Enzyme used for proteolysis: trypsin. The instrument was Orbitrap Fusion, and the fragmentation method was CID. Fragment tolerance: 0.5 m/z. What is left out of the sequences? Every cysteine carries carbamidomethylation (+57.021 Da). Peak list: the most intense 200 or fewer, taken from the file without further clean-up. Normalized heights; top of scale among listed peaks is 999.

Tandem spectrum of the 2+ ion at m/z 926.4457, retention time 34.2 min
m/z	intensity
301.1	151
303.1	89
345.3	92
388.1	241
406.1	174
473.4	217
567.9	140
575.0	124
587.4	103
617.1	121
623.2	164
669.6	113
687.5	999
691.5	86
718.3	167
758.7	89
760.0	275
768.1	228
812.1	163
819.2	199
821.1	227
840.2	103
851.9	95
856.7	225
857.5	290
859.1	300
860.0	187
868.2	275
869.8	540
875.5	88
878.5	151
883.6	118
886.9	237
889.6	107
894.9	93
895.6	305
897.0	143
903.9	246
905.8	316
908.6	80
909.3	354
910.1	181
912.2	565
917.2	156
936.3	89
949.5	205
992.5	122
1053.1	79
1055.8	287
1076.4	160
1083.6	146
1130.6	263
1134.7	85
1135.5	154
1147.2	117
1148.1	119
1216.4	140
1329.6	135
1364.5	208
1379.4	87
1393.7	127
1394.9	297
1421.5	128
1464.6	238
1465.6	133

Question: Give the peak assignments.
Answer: 388.1 b4, 567.9 y11^2+, 687.5 y7, 718.3 b7, 812.1 y16^2+, 949.5 b9-17, 1076.4 b10-18, 1134.7 y11, 1393.7 y13, 1464.6 y14, 1465.6 y14 M+1

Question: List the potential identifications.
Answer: TQSAACVM(+15.99)TQAPGTVDAK, very strong